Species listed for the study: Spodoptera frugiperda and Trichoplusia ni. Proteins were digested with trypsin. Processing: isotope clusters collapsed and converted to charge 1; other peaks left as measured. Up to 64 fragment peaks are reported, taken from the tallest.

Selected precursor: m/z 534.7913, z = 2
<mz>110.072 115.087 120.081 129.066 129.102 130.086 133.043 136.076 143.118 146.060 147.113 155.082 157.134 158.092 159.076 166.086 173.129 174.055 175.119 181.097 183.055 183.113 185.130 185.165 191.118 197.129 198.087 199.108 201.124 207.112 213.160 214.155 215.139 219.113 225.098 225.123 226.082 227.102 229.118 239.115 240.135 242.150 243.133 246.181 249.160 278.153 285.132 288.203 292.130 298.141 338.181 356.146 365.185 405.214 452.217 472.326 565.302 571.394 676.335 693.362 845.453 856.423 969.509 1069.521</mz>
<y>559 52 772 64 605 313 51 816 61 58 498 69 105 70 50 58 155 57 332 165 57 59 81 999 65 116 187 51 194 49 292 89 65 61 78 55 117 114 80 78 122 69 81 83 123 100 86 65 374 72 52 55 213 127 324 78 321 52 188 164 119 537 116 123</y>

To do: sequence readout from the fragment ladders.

Precursor neutral mass is 1067.568 Da (m/z 534.7913, charge state 2+).

The y ions, taken from the C-terminus, build up from water plus a proton (19.018):
y1 147.113: +128.095 = K
y2 278.153: +131.040 = M
y3 365.185: +87.032 = S
y4 452.217: +87.032 = S
y5 565.302: +113.085 = L/I
y6 693.362: +128.060 = Q
y7 856.423: +163.061 = Y
y8 969.509: +113.086 = L/I
Difference between MH+ and the last y ion: 99.07 = V

So the match is VLYQLSSMK, and its mass works out to 1067.569 Da. These steps cannot tell L from I.

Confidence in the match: 99%
Peak labels:
- 147.113: y1
- 278.153: y2
- 365.185: y3
- 452.217: y4
- 565.302: y5
- 693.362: y6
- 856.423: y7
- 969.509: y8
- 213.160: b2
- 129.102: y1-H2O
- 130.086: y1-NH3
- 676.335: y6-NH3
- 338.181: y6-H2O++
- 185.165: a2
- 173.129: int LS-CO
- 183.113: int LS-H2O
- 201.124: int LS
- 214.155: int QL-CO
- 242.150: int QL
- 292.130: int YQ
- 405.214: int LYQ
- 136.076: Y immonium